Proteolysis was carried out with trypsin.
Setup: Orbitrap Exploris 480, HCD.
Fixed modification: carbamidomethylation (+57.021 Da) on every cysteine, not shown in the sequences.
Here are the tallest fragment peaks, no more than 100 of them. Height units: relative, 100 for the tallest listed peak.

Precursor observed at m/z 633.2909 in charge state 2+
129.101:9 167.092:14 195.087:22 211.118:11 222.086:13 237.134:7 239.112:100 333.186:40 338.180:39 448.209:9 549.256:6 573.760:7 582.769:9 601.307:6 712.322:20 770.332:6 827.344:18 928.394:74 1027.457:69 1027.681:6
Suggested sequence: THVTDYTN(deam)ASR [confident]
Modifications: deamidation on N8; Molecular formula: C52H80N16O21; Monoisotopic mass: 1264.5684 Da; Precursor mass error: -0.9 ppm; Backbone bonds with an ion: 8 of 10; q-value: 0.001; Observed mass: 1264.567 Da; Order not shown by the fragments: A9-R11
Peak annotations:
- y3 +ASR, 333.19
- y4 +N(deam), 448.21
- y5 +T, 549.26
- y6 +Y, 712.32
- y7 +D, 827.34
- y8 +T, 928.39
- y9 +V, 1027.46
- y10^2+ +H, 582.77
- b2 +TH, 239.11
- b3 +V, 338.18
- y10-18^2+, 573.76
- a2, 211.12
- internal HV, 237.13